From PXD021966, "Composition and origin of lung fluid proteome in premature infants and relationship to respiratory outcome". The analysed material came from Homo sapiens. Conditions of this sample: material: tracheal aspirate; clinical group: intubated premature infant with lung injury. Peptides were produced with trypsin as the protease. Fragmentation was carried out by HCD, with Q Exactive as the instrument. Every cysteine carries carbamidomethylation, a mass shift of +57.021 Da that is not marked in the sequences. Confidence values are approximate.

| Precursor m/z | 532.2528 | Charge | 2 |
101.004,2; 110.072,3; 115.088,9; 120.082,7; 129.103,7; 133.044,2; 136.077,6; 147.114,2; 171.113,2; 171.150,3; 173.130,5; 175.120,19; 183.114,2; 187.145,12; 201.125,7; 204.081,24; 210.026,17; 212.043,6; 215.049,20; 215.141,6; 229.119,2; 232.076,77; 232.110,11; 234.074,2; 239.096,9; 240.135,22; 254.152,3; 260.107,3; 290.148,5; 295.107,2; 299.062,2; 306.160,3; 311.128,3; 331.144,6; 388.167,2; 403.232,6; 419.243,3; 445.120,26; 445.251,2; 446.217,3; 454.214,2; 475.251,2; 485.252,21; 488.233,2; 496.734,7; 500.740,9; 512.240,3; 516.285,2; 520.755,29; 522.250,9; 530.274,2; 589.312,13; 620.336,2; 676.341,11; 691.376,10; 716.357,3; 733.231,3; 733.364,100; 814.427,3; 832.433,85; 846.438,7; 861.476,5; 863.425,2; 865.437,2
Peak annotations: 175.120 -> y1, 290.148 -> y2, 403.232 -> y3, 589.312 -> y4, 676.341 -> y5, 733.364 -> y6, 832.433 -> y7, 496.734 -> y8^2, 232.076 -> b2, 331.144 -> b3, 388.167 -> b4, 814.427 -> y7-H2O, 204.081 -> a2, 201.125 -> int LD-CO, 229.119 -> int LD, 232.110 -> int CV-CO, 260.107 -> int CV, 133.044 -> immonium C(cam)
Suggested sequence: ACVGSWLDR [confident, 99%]
Chemical formula: C45H70N14O14S; Precursor mass error: -0.6 ppm; Cleavages seen: 8 of 8; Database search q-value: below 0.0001; Protein match: Pulmonary surfactant-associated protein B (SFTPB, P07988); Location: 324-332; Organism: Homo sapiens